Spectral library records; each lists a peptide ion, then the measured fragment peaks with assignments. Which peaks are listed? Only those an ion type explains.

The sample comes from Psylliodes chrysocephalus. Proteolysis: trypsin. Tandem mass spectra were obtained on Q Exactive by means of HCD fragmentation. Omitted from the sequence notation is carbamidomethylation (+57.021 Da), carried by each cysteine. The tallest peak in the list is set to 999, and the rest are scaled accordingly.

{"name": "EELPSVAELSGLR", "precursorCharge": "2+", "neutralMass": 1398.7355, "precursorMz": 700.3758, "x": [157.097, 167.081, 173.129, 175.119, 183.149, 185.092, 201.123, 211.144, 231.097, 241.082, 259.092, 266.150, 284.161, 345.222, 354.165, 372.177, 432.259, 514.790, 545.341, 571.334, 674.384, 745.420, 844.487, 931.520, 1028.574], "ab": [99, 84, 43, 157, 165, 171, 105, 137, 192, 189, 852, 109, 57, 48, 70, 71, 91, 705, 122, 129, 159, 460, 171, 259, 999], "assignment": ["internal PS-CO", "internal PS-H2O", "internal LS-CO", "y1", "internal LP-CO", "internal PS", "internal LS", "internal LP", "a2", "b2-H2O", "b2", "internal PSV-H2O", "internal PSV", "y3", "b3-H2O", "b3", "y4", "y10^2", "y5", "y11^2", "y6", "y7", "y8", "y9", "y10"]}
Estimated confidence: 0.99

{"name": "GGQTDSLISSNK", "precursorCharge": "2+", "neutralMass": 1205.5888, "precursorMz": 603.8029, "x": [84.045, 84.081, 86.097, 87.056, 101.072, 115.050, 129.102, 130.086, 147.113, 215.115, 243.107, 261.154, 348.186, 435.221, 441.172, 537.773, 548.302, 594.788, 595.277, 748.418, 863.439, 964.483], "ab": [103, 433, 269, 77, 379, 221, 999, 53, 354, 93, 250, 54, 113, 541, 53, 110, 257, 214, 66, 286, 313, 561], "assignment": ["Imm-Q-NH3", "Imm-K-NH3", "Imm-L/I", "a2", "Imm-Q", "b2", "y1-H2O", "y1-NH3", "y1", "a3", "b3", "y2", "y3", "y4", "b5-H2O", "y10-H2O^2", "y5", "p-H2O^2", "p-NH3^2", "y7", "y8", "y9"]}
Estimated confidence: 0.99

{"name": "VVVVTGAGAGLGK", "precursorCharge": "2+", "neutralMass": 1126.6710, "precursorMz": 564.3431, "x": [84.081, 86.097, 129.102, 130.086, 147.113, 171.149, 186.087, 199.144, 204.133, 257.124, 298.212, 299.170, 300.191, 317.217, 366.204, 374.242, 456.267, 502.299, 573.331, 630.357, 731.405, 830.474, 929.540], "ab": [53, 53, 201, 47, 145, 829, 113, 999, 45, 163, 368, 89, 46, 38, 53, 95, 48, 95, 67, 288, 513, 282, 326], "assignment": ["Imm-K-NH3", "Imm-L/I", "y1-H2O", "y1-NH3", "y1", "a2", "internal GAG", "b2", "y2", "internal GAGA", "b3", "internal GAGL", "y3-NH3", "y3", "y9^2", "y4", "y11-H2O^2", "y6", "y7", "y8", "y9", "y10", "y11"]}
Estimated confidence: 0.99

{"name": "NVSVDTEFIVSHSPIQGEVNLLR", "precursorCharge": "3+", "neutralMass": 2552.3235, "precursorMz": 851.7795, "x": [175.119, 186.124, 214.119, 225.098, 233.165, 261.158, 283.140, 301.150, 382.209, 614.396, 681.879, 725.384, 774.933, 800.466, 831.473, 905.002, 928.518, 969.520, 1020.049, 1069.046, 1077.564, 1127.101, 1138.659, 1161.614, 1162.099, 1170.620, 1225.681, 1362.751, 1449.780, 1548.852], "ab": [100, 999, 429, 252, 62, 50, 178, 77, 49, 50, 55, 65, 70, 121, 78, 129, 84, 73, 144, 52, 284, 118, 320, 125, 136, 735, 239, 116, 189, 116], "assignment": ["y1", "a2", "b2", "internal SH", "internal FI-CO", "internal FI", "b3-H2O", "b3", "b4-H2O", "y5", "y12^2", "y13^2", "y14^2", "y7", "y15^2", "y16^2", "y8", "y17^2", "y18^2", "y19-NH3^2", "y19^2", "y20^2", "y10", "y21-H2O^2", "y21-NH3^2", "y21^2", "y11", "y12", "y13", "y14"]}
Estimated confidence: 0.99

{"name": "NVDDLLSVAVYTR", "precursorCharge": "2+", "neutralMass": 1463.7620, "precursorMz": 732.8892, "x": [171.113, 175.119, 186.124, 197.093, 201.123, 214.119, 231.061, 259.140, 276.166, 312.119, 329.145, 330.129, 344.145, 422.202, 426.162, 427.146, 439.229, 443.212, 444.172, 457.232, 529.261, 538.297, 540.228, 557.256, 609.336, 653.315, 670.338, 708.405, 795.435, 908.520, 1021.604, 1136.631, 1233.645, 1251.657], "ab": [27, 87, 999, 35, 24, 447, 24, 24, 70, 38, 73, 60, 112, 35, 19, 54, 198, 19, 263, 37, 81, 142, 56, 114, 321, 25, 37, 211, 804, 575, 176, 173, 28, 664], "assignment": ["internal VA", "y1", "a2", "b2-NH3", "internal LS", "b2", "internal DD", "y2-NH3", "y2", "b3-NH3", "b3", "internal VDD", "internal DDL", "y3-NH3", "b4-H2O", "b4-NH3", "y3", "internal VDDL", "b4", "internal DDLL", "a5", "y4", "b5-NH3", "b5", "y5", "b6-NH3", "b6", "y6", "y7", "y8", "y9", "y10", "y11-H2O", "y11"]}
Estimated confidence: 0.99